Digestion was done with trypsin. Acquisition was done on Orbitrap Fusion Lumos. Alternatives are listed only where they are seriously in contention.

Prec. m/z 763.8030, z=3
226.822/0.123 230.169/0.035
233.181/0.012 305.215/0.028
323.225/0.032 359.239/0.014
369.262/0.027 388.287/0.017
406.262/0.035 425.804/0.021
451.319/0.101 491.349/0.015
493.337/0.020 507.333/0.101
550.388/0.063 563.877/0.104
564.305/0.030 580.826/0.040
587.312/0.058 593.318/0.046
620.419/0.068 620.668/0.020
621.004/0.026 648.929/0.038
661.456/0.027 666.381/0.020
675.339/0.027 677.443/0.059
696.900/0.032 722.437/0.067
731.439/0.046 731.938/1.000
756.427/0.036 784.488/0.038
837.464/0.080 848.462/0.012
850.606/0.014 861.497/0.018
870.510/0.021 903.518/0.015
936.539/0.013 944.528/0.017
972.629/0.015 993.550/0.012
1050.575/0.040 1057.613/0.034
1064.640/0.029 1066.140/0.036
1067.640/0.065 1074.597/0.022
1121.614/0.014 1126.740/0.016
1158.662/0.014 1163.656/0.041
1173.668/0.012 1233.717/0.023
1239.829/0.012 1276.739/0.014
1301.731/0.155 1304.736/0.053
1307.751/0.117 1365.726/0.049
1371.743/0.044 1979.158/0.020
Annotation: [(305.215, "tag ion"), (369.262, "b1++"), (425.804, "b2++"), (451.319, "y1"), (507.333, "b3++"), (550.388, "y2"), (563.877, "b4++"), (620.419, "b5++"), (648.929, "b6++"), (677.443, "b7++"), (722.437, "y4"), (784.488, "b9++"), (837.464, "y5"), (850.606, "b2"), (861.497, "b11-H2O++"), (870.510, "b11++"), (936.539, "y6"), (993.550, "y7"), (1050.575, "y8"), (1126.740, "b4"), (1163.656, "y9"), (1239.829, "b5"), (1276.739, "y10")]
Leading candidate: (+304.21)-K(+304.21)LYILGGVN(+0.98)GDVK(+304.21) (0.99)
Modifications: a TMTpro tag on the N-terminus, a TMTpro tag on K1, deamidation on N9 and a TMTpro tag on K13
Chemical formula: C87[13C]21H180N18[15N]6O28
Error: -2.3 ppm
Matched intensity: 29%
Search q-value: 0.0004
From protein: Lipoprotein (Bd0193, Q6MR99)
Residues: 265-277
Residues the ladder does not order: G10-D11